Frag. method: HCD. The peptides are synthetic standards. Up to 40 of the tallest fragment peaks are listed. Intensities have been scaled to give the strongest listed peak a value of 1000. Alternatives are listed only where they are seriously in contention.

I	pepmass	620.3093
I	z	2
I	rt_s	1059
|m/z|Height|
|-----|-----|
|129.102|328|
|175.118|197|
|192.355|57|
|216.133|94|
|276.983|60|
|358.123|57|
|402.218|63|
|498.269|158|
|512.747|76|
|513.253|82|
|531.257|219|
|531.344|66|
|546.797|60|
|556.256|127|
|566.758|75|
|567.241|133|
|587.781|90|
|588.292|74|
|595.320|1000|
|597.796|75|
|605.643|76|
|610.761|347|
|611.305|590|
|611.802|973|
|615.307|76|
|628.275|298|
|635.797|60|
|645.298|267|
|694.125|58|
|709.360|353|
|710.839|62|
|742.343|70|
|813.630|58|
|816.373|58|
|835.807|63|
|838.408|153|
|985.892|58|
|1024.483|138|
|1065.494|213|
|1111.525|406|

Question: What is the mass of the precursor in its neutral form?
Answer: 1238.604 Da, the result of (m/z minus 1.00728) times 2.

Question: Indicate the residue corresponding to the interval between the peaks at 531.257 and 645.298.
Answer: The interval measures 114.041 and matches asparagine (N), residue mass 114.043.

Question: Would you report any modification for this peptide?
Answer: No.

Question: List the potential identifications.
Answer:
* KSWENPPPER (confidence 0.99)

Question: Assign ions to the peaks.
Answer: y1 at 175.118; b2 at 216.133; b3 at 402.218; y4 at 498.269; y8 2+ at 512.747; b4-H2O at 513.253; b4 at 531.257; y9 2+ at 556.256; y5 at 595.320; precursor-H2O 2+ at 611.305; precursor-NH3 2+ at 611.802; b5-NH3 at 628.275; b5 at 645.298; y6 at 709.360; b6 at 742.343; y7 at 838.408; y8 at 1024.483; b9 at 1065.494; y9 at 1111.525